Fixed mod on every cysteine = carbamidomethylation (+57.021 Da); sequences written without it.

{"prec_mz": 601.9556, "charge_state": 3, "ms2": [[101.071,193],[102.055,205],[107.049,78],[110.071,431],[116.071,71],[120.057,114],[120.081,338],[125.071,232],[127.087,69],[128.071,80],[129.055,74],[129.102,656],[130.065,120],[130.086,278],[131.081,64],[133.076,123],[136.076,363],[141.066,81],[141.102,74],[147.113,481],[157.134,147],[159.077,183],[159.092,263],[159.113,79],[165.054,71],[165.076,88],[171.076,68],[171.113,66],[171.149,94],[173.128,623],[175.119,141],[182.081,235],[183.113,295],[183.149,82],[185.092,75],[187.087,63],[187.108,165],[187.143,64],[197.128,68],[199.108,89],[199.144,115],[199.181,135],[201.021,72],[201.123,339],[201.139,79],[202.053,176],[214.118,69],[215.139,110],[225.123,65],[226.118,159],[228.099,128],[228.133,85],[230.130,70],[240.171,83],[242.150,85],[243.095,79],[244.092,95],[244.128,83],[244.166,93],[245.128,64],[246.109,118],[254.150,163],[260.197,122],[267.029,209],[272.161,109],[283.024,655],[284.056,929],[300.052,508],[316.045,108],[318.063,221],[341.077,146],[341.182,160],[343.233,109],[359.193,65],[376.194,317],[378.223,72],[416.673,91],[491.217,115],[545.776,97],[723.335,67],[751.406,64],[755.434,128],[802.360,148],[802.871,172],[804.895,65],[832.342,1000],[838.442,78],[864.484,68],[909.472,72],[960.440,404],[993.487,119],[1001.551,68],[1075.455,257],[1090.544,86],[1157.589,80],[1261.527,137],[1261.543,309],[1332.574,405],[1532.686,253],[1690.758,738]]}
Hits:
1. ISASLAWDKPEDDGGSR | high, 99%
Modifications: none
Molecular formula: C76H118N22O29
Theoretical neutral mass: 1802.8435 Da
Error: +0.8 ppm
Cleavages seen: 12 of 16
Protein match: Titin isoform X1 (ttn.1, A0AC58GHJ4)
Precursor neutral mass: 1802.845 Da
Fragment ions: 102.055 = immonium E; 159.092 = immonium W; 173.128 = a2; 175.119 = y1; 183.113 = b2-18; 201.123 = b2; 228.099 = int. SAS-18; 244.166 = a3; 245.128 = y2-17; 246.109 = int. SAS; 254.150 = b3-18; 272.161 = b3; 341.182 = b4-18; 359.193 = b4; 376.194 = y4; 416.673 = y8^2; 491.217 = y5; 723.335 = y13^2; 802.360 = y15^2; 832.342 = y8; 960.440 = y9; 1075.455 = y10; 1261.543 = y11; 1332.574 = y12; 1532.686 = y14; 1690.758 = y16

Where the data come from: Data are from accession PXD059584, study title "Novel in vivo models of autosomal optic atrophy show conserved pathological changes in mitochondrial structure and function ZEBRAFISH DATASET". The sample derives from Danio rerio. The peptides result from digestion with trypsin. Spectra were acquired on Q Exactive. The software merged each recognised isotope cluster into one peak at charge 1.